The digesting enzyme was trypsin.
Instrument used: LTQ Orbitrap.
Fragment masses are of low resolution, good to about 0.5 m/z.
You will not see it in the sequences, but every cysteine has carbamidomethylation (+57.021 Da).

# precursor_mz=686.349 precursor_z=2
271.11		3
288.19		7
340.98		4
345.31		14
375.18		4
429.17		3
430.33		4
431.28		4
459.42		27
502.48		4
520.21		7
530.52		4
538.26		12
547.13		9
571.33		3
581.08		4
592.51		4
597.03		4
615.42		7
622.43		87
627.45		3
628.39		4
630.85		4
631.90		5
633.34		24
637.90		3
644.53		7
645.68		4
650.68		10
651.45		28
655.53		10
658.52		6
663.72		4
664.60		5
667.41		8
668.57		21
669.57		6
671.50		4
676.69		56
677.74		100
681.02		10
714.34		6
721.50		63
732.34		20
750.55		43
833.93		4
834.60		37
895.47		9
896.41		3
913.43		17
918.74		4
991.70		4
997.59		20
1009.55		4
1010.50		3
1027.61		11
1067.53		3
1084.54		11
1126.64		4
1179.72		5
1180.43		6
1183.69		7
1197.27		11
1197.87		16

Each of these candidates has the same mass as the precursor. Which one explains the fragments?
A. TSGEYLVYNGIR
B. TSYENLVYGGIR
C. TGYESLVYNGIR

Chosen: A (TSGEYLVYNGIR). A count of matched b and y ions gives 18 for A, 8 for B and 13 for C.

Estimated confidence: 99%
Fragment assignments: precursor-18^2+ 677.74; y5 622.43; y6 721.50; b7 750.55; y7 834.60; b6 651.45; y4 459.42; b6-18 633.34; y8 997.59; b8 913.43; y3 345.31; b5 538.26; b9 1027.61; b10 1084.54; b8-18 895.47; y2 288.19; y10 1183.69; b5-18 520.21; b11-18 1179.72; y9 1126.64; y10^2+ 592.51; b4 375.18; b9-18 1009.55; b8-18 isotope 896.41; b10-17 1067.53